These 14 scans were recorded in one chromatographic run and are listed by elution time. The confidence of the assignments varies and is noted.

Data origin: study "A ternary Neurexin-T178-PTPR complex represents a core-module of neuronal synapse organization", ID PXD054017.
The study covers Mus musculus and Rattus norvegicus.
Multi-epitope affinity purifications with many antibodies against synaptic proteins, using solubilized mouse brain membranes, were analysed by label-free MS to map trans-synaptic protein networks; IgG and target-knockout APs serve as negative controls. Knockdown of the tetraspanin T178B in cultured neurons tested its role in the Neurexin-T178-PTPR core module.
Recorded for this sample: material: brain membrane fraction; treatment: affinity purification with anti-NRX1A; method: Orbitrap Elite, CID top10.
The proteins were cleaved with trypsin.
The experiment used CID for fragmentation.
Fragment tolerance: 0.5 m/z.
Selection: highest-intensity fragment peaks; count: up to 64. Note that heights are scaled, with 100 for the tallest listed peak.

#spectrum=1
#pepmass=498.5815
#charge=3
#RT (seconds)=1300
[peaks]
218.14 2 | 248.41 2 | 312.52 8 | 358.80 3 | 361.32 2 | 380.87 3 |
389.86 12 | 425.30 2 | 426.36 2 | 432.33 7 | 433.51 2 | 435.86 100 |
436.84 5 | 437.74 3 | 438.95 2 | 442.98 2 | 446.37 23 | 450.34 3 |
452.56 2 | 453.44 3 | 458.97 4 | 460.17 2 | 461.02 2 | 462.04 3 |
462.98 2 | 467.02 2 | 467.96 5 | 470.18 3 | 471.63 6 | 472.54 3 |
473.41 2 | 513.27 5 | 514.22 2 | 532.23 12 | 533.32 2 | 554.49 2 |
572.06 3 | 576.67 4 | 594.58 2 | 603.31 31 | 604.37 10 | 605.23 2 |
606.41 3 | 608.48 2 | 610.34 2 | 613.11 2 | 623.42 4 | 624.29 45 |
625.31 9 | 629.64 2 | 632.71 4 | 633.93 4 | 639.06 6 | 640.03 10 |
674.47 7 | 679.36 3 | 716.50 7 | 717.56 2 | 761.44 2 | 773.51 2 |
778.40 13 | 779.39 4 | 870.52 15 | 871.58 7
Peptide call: HTQ(+0.98)GAQPGLADQAAK (confidence 70%); or HTQGAQ(+0.98)PGLADQAAK (confidence 25%)
The site of the modification is ambiguous.
Measured neutral mass: 1492.723 Da
Ion assignments for the first candidate: y2 at 218.14, y5 at 532.23, y6 at 603.31, y7 at 716.50, y7(2+) at 358.80, y8 at 773.51, y9 at 870.52, y9(2+) at 435.86, b4 at 425.30, b6 at 624.29, b7(2+) at 361.32, b8 at 778.40, b8(2+) at 389.86, b9(2+) at 446.37, b14(2+) at 674.47, y5 isotope at 533.32, y6 isotope at 604.37, b6 isotope at 625.31, y7 isotope at 717.56, b8 isotope at 779.39, y9 isotope at 871.58

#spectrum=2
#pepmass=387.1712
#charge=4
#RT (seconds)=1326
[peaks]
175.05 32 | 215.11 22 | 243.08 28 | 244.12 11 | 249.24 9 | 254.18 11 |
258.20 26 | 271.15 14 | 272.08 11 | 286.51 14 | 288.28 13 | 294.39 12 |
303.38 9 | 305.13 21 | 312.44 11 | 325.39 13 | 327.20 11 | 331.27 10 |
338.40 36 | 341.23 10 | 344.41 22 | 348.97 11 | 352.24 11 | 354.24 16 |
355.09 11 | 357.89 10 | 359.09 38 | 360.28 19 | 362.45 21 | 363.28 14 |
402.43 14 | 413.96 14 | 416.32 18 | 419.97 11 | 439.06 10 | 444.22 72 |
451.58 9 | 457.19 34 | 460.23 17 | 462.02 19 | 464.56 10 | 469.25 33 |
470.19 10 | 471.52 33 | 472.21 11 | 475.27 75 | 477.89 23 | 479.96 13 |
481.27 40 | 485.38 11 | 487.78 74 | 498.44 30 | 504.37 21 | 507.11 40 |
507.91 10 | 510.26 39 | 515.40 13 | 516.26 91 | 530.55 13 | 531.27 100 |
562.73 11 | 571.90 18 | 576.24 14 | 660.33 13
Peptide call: NRDEGSYHVDES(-18.01)R (confidence 65%); or NRDEGSYHVDE(-18.01)SR (confidence 15%); or NRDEGSYHVD(-18.01)ESR (confidence 5%)
The site of the modification is ambiguous.
Measured neutral mass: 1544.656 Da
Ion assignments for the first candidate: y1 at 175.05, y7(2+) at 444.22, y8(2+) at 487.78, y9(2+) at 516.26, b2 at 271.15

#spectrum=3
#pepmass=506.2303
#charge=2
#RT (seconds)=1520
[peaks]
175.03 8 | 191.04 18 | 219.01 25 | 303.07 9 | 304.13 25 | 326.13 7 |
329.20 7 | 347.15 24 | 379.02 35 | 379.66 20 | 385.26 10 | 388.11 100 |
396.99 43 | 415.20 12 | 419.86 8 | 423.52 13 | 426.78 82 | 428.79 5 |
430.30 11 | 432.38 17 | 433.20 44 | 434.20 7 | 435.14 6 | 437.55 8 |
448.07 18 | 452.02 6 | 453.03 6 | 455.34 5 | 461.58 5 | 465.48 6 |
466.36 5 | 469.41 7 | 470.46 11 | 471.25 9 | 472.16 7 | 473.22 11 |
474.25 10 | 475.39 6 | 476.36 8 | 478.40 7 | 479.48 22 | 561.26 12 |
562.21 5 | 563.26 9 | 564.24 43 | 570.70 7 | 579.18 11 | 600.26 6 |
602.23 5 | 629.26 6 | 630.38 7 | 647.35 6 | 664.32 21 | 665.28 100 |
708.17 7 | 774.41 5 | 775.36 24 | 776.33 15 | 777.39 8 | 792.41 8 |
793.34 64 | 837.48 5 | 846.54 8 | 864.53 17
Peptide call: FAQTMEQ(+0.98)R (confidence 99%)
Modifications: deamidation on Q7
Error: -3.0 ppm
Intensity explained: 46%
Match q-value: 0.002
Measured neutral mass: 1010.446 Da
Order not fixed by the main ion series: F1-A2
Ion assignments: y1 at 175.03, y2 at 304.13, y3 at 433.20, y4 at 564.24, y5 at 665.28, y6 at 793.34, y6(2+) at 396.99, b2 at 219.01, b3 at 347.15, b4 at 448.07, b5 at 579.18, b6 at 708.17, y3-H2O at 415.20, y5-H2O at 647.35, y6-H2O at 775.36, b3-H2O at 329.20, b5-H2O at 561.26, a2 at 191.04, y3 isotope at 434.20

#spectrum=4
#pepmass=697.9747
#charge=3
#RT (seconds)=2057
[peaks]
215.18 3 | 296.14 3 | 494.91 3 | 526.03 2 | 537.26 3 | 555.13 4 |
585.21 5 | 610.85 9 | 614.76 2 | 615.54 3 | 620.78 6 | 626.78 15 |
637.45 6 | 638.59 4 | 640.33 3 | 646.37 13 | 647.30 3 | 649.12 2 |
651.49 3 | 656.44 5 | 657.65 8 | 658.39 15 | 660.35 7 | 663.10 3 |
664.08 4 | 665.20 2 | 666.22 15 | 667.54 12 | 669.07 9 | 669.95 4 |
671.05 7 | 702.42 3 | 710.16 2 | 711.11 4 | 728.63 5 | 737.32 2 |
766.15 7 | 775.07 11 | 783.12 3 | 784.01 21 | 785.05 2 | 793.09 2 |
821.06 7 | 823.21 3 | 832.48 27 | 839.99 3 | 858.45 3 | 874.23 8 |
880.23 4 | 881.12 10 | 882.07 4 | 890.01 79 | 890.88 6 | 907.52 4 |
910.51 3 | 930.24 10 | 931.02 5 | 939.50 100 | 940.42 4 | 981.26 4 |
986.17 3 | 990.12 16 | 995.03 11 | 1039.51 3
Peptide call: LTVDDQ(+0.98)QAM(+15.99)TGQMAGDHTR (confidence 40%); or LTVDDQQ(+0.98)AM(+15.99)TGQMAGDHTR (confidence 35%); or LTVDDQQ(+0.98)AMTGQM(+15.99)AGDHTR (confidence 20%)
The site of the modification is ambiguous.
Measured neutral mass: 2090.902 Da
Ion assignments for the first candidate: y5 at 585.21, y10(2+) at 537.26, y11(2+) at 610.85, y12(2+) at 646.37, y14(2+) at 775.07, y15(2+) at 832.48, y16(2+) at 890.01, y17(2+) at 939.50, y17(3+) at 626.78, y18(2+) at 990.12, b2 at 215.18, y16-H2O(2+) at 881.12

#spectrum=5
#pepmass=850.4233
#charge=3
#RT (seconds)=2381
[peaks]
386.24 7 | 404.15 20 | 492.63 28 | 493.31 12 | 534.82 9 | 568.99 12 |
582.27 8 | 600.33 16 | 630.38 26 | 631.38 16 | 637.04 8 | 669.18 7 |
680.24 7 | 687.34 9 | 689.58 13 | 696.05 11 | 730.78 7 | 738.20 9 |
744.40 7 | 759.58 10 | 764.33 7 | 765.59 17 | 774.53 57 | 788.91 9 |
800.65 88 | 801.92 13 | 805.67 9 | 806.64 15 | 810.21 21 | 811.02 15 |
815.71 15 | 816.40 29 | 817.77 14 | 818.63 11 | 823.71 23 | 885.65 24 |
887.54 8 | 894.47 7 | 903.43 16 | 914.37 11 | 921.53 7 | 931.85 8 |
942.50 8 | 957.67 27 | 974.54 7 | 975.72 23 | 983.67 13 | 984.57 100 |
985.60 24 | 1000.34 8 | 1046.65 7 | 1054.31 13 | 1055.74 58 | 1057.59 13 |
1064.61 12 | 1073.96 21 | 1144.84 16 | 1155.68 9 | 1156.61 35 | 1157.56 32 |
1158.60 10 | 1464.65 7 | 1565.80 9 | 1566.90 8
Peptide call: SSGATPVSGPPPPSASSTPAGQ(+0.98)PTAVSR (confidence 75%)
Measured neutral mass: 2548.248 Da
Ion assignments: y6 at 630.38, y8 at 816.40, y9 at 887.54, y10 at 984.57, y17(2+) at 806.64, y19(2+) at 903.43, y20(2+) at 931.85, y21(2+) at 975.72, y23(2+) at 1073.96, b5 at 404.15, b7 at 600.33, b8 at 687.34, b9 at 744.40, b16(2+) at 689.58, b17 at 1464.65, b18 at 1565.80, b26(2+) at 1144.84, y12-NH3 at 1155.68, y19-H2O(2+) at 894.47, y23-H2O(2+) at 1064.61, b5-H2O at 386.24, b7-H2O at 582.27, b15-H2O(2+) at 637.04, b16-H2O(2+) at 680.24, b18-H2O(2+) at 774.53, y10 isotope at 985.60, b18 isotope at 1566.90

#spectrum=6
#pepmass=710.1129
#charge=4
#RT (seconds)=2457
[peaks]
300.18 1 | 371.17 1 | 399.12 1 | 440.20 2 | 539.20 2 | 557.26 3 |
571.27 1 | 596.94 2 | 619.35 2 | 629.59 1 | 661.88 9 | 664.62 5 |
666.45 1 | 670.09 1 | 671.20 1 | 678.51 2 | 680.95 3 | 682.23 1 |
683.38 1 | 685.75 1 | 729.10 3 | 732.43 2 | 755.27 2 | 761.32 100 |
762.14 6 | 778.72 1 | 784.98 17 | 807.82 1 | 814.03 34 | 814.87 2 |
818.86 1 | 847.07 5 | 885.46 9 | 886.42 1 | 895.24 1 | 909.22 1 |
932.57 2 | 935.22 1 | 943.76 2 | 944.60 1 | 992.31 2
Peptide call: no reliable match
Measured neutral mass: 2836.422 Da

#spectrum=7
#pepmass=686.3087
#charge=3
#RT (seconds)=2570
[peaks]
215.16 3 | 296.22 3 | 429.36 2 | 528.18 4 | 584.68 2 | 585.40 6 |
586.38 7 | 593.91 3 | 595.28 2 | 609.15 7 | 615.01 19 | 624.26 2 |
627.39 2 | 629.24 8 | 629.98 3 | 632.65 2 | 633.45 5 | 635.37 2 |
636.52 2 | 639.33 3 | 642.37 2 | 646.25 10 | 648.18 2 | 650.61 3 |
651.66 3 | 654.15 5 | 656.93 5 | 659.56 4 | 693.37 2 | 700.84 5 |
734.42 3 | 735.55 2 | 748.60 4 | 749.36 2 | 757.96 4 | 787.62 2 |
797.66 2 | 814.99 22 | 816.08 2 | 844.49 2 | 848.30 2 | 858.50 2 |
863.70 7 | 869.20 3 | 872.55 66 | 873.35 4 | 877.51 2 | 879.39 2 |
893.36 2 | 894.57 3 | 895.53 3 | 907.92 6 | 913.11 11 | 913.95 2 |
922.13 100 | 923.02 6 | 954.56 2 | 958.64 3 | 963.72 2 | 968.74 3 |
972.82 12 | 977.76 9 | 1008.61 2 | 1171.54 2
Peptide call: LTVDDQQAMT(-18.01)GQMAGDHTR (confidence 65%); or LTVDDQQAMTGQMAGDHT(-18.01)R (confidence 5%); or LTVDDQQAMTGQMAGD(-18.01)HTR (confidence 5%)
The site of the modification is ambiguous.
Measured neutral mass: 2055.904 Da
Ion assignments for the first candidate: y5 at 585.40, y7 at 787.62, y11(2+) at 593.91, y15(2+) at 814.99, y16(2+) at 872.55, y17(2+) at 922.13, y17(3+) at 615.01, y18(2+) at 972.82, b2 at 215.16, y9-H2O at 954.56, y17-H2O(2+) at 913.11, b3-H2O at 296.22

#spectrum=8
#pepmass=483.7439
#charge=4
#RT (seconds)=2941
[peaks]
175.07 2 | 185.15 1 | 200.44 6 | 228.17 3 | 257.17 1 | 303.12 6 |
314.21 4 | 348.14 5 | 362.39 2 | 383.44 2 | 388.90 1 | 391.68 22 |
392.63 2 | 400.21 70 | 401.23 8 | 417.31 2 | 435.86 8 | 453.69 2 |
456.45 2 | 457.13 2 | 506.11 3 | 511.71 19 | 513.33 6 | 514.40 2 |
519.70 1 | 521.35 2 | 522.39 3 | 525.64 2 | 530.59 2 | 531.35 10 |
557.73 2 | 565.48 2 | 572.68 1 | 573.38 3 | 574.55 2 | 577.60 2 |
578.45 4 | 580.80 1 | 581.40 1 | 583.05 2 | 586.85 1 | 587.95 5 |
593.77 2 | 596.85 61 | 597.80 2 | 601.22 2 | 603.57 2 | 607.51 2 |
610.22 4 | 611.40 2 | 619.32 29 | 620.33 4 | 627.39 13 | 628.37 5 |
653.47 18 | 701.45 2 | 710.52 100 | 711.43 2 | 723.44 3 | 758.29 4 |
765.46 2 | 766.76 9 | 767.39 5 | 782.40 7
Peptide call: N(+0.98)KNDFKPDTMINLPQR (confidence 55%); or NKN(+0.98)DFKPDTMINLPQR (confidence 35%)
The site of the modification is ambiguous.
Measured neutral mass: 1930.946 Da
Ion assignments for the first candidate: y2 at 303.12, y3 at 400.21, y4 at 513.33, y5 at 627.39, y5(2+) at 314.21, b9(2+) at 531.35, b10(2+) at 596.85, b11(2+) at 653.47, b11(3+) at 435.86, b12(2+) at 710.52, b13(2+) at 766.76, b13(3+) at 511.71, y6-NH3 at 723.44, y3 isotope at 401.23, y4 isotope at 514.40, y5 isotope at 628.37

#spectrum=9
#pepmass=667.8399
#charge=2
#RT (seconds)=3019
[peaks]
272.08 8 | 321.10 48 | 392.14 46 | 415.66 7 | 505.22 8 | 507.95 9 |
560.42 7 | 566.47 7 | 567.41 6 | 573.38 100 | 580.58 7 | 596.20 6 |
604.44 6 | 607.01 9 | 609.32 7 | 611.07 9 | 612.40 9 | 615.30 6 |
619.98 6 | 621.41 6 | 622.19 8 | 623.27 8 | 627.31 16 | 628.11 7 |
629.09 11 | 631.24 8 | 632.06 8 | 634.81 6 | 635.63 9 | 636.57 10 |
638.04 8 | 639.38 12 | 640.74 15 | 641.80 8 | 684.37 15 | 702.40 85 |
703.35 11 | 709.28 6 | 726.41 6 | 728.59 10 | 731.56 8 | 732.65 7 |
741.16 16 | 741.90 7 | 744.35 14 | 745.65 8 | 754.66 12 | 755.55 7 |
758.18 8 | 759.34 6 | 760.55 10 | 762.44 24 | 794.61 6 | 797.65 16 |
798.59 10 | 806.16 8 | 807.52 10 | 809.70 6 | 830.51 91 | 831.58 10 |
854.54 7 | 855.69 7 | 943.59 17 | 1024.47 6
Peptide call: (+27.99)-YEALKEPMVAR (confidence 85%)
Modifications: formylation on the N-terminus
Error: -3.6 ppm
Intensity explained: 54%
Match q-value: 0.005
Measured neutral mass: 1333.665 Da
Order not fixed by the main ion series: Y1-E2, P7-R11
Ion assignments: y5 at 573.38, y6 at 702.40, y7 at 830.51, y8 at 943.59, y9(2+) at 507.95, b2 at 321.10, b3 at 392.14, b4 at 505.22, b6 at 762.44, y6-H2O at 684.37, b5-H2O at 615.30, b6-H2O at 744.35, y6 isotope at 703.35, y7 isotope at 831.58

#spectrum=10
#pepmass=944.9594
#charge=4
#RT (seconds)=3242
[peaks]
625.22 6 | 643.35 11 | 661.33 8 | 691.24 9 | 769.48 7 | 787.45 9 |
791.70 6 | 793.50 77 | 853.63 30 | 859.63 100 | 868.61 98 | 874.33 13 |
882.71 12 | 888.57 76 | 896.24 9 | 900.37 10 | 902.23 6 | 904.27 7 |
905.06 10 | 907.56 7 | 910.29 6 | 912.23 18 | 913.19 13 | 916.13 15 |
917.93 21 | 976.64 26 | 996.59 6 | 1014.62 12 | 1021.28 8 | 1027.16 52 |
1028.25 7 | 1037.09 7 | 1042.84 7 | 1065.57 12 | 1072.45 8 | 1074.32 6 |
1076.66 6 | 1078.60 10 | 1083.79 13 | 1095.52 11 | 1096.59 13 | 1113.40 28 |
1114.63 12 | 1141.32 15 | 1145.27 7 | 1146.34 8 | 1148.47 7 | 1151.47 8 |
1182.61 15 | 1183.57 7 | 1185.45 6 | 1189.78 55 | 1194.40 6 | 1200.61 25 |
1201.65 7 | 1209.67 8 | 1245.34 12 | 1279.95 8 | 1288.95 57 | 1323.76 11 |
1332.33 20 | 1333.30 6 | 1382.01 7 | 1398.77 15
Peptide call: SPSANSPQSSAVSPTPDITSEPPGYIYSSNFHAVKR via the M+1 peak (confidence 90%)
Modifications: none
Intensity explained: 66%
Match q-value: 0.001
Species: Mus musculus
Measured neutral mass: 3775.808 Da (M+1 peak)
Order not fixed by the main ion series: S1-S6, P7-Q8, S9-A11, P14-T15, S20-E21, P22-R36
Ion assignments: y15(2+) at 868.61, y17(2+) at 976.64, y18(2+) at 1027.16, y19(2+) at 1083.79, y20(2+) at 1141.32, y21(2+) at 1189.78, y21(3+) at 793.50, y23(2+) at 1288.95, y23(3+) at 859.63, y24(2+) at 1332.33, y24(3+) at 888.57, y25(2+) at 1382.01, y30(3+) at 1078.60, b8 at 769.48, b11 at 1014.62, b12 at 1113.40, b13 at 1200.61, b15 at 1398.77, b21(2+) at 1021.28, b11-H2O at 996.59, b12-H2O at 1095.52, b12-NH3 at 1096.59, b13-H2O at 1182.61, b13 isotope at 1201.65

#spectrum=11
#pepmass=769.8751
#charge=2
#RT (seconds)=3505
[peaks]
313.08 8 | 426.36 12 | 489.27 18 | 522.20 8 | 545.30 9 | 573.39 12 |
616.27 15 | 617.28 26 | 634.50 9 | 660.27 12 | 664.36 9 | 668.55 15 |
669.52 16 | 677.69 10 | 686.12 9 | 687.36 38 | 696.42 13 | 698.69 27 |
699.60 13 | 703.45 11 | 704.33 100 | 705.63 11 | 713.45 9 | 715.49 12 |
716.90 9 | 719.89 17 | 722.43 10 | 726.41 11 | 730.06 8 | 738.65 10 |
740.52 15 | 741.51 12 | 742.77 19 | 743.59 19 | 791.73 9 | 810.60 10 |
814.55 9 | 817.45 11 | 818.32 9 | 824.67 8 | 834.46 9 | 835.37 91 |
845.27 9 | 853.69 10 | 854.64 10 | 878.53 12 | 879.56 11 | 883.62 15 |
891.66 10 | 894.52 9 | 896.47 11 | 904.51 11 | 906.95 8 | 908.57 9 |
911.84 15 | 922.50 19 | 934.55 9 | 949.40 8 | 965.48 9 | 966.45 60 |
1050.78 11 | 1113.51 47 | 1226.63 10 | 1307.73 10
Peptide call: LAQLFMMSQQQ(+0.98)GR (confidence 60%); or LAQLFMMSQQ(+0.98)QGR (confidence 35%)
The site of the modification is ambiguous.
Measured neutral mass: 1537.736 Da
Ion assignments for the first candidate: y4 at 489.27, y5 at 617.28, y6 at 704.33, y7 at 835.37, y8 at 966.45, y9 at 1113.51, y10 at 1226.63, y12(2+) at 713.45, b3 at 313.08, b4 at 426.36, b5 at 573.39, b8 at 922.50, b11 at 1307.73, y8-NH3 at 949.40, b7-H2O at 817.45, b8-H2O at 904.51, a5 at 545.30, a8 at 894.52, b6-NH3 or y6-NH3 at 687.36

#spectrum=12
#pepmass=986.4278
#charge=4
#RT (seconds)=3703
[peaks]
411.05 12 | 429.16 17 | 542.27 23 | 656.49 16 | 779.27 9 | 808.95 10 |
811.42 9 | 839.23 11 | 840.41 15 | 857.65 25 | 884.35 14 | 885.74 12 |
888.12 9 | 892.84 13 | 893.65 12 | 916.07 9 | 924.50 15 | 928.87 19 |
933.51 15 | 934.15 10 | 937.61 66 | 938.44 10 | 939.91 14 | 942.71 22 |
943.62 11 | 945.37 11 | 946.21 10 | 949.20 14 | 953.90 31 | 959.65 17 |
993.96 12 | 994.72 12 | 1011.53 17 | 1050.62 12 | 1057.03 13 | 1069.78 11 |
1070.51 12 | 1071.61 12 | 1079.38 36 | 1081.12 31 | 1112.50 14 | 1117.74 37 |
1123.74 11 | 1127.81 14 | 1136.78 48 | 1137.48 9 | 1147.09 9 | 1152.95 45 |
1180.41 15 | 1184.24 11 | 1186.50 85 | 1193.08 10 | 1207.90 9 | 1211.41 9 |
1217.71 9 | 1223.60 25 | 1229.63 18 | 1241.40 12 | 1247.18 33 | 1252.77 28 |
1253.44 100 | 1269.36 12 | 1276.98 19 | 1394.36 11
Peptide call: no confident match
Measured neutral mass: 3941.682 Da

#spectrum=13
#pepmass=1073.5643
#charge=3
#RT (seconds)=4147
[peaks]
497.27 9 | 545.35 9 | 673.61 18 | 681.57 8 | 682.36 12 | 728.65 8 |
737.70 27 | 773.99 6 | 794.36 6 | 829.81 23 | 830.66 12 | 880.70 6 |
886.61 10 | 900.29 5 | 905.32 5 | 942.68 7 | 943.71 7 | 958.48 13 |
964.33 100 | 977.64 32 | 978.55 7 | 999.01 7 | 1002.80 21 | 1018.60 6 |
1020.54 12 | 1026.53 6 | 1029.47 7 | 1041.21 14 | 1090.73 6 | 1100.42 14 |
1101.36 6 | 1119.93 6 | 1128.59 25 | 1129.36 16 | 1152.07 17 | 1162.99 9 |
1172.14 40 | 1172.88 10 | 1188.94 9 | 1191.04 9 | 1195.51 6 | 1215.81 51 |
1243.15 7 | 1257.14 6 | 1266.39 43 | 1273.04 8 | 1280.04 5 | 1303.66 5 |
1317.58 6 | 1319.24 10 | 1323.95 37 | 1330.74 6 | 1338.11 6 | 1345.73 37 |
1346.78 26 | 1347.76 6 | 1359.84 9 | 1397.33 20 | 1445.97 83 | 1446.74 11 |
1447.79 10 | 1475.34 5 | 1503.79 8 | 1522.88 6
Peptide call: AAADPFDTSSGSVQ(+0.98)LIAIKPSALPVVHPASDR (confidence 40%)
Measured neutral mass: 3217.671 Da
Ion assignments: y5 at 545.35, y6 at 682.36, y8 at 880.70, y9 at 977.64, y10 at 1090.73, y13 at 1345.73, y13(2+) at 673.61, y14(2+) at 737.70, y16(2+) at 829.81, y18(2+) at 942.68, y21(2+) at 1100.42, y22(2+) at 1128.59, y23(2+) at 1172.14, y24(2+) at 1215.81, y25(2+) at 1266.39, y26(2+) at 1323.95, y27(2+) at 1397.33, y28(2+) at 1445.97, y28(3+) at 964.33, y29(3+) at 1002.80, y30(3+) at 1026.53, b21(2+) at 1029.47, b27(2+) at 1338.11, b31(2+) at 1522.88, b14-H2O at 1317.58, y9 isotope at 978.55, y13 isotope at 1346.78

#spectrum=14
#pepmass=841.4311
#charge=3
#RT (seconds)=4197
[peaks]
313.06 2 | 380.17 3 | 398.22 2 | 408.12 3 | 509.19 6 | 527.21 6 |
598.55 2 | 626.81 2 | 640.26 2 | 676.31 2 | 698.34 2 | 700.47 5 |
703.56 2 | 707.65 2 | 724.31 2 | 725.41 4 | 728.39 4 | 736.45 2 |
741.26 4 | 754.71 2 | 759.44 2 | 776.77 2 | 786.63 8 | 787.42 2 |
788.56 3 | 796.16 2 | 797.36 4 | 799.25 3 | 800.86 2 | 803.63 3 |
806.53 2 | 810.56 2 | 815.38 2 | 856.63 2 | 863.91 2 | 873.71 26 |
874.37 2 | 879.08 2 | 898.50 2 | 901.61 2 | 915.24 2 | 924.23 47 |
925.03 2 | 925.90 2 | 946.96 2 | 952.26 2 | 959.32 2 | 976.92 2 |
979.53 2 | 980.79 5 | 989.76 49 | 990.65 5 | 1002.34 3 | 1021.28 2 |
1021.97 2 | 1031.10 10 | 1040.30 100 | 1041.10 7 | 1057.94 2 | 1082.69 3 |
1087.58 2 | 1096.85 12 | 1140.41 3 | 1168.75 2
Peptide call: EGGSITMTC(+71.04)TAFGNPKPIVTWLK (confidence 70%)
Measured neutral mass: 2521.271 Da
Ion assignments: y6 at 759.44, y7 at 856.63, y12(2+) at 700.47, y14(2+) at 786.63, y15(2+) at 873.71, y16(2+) at 924.23, y17(2+) at 989.76, y18(2+) at 1040.30, y19(2+) at 1096.85, y20(2+) at 1140.41, b7 at 676.31, y18-H2O(2+) at 1031.10, b6-H2O at 527.21